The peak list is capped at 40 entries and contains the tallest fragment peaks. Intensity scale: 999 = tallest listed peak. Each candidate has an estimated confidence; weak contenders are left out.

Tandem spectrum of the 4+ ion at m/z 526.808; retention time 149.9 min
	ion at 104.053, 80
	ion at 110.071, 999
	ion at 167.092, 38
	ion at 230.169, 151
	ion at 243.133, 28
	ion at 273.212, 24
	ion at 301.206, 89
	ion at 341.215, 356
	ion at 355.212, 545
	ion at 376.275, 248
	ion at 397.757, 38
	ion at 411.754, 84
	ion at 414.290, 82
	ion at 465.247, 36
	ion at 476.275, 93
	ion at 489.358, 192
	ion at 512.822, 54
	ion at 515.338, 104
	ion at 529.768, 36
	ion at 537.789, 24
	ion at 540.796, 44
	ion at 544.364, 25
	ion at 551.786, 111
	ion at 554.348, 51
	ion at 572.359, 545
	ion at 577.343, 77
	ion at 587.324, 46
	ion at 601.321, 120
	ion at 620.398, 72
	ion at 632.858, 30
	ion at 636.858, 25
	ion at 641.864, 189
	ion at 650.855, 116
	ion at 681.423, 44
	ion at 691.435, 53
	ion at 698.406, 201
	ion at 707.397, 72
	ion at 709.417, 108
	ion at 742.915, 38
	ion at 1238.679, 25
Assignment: [+229.1629]-ALTGHLEEVVLAMLK[+229.1629] + a sodium ion in place of a proton (+21.982 Da) (site open) (0.90)
Organism: Mus musculus; Measured neutral mass: 2103.203 Da
Fragment annotation: M immonium at 104.053, H immonium at 110.071, intact tag at 230.169, int. LE at 243.133, a1 at 273.212, b1 at 301.206, b5++ at 355.212, y1 at 376.275, b6++ at 411.754, b2 at 414.290, b7++ at 476.275, y2 at 489.358, b3 at 515.338, a4 at 544.364, b8++ at 551.786, b4-H2O at 554.348, b4 at 572.359, y8++ at 577.343, b9++ at 601.321, y3 at 620.398, y9-H2O++ at 632.858, y9++ at 641.864, b10++ at 650.855, a5 at 681.423, y4 at 691.435, y10++ at 698.406, b11++ at 707.397, b5 at 709.417, b12++ at 742.915

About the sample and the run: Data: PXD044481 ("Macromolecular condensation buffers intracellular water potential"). Source species: Mus musculus. Recorded for this sample: material: primary lung fibroblasts; tmt channels: control, hypoosmotic, hyperosmotic, low temperature, high temperature (duplicates) mixed in one run. The peptides result from digestion with trypsin. Fragmentation was carried out by HCD, with Q Exactive as the instrument.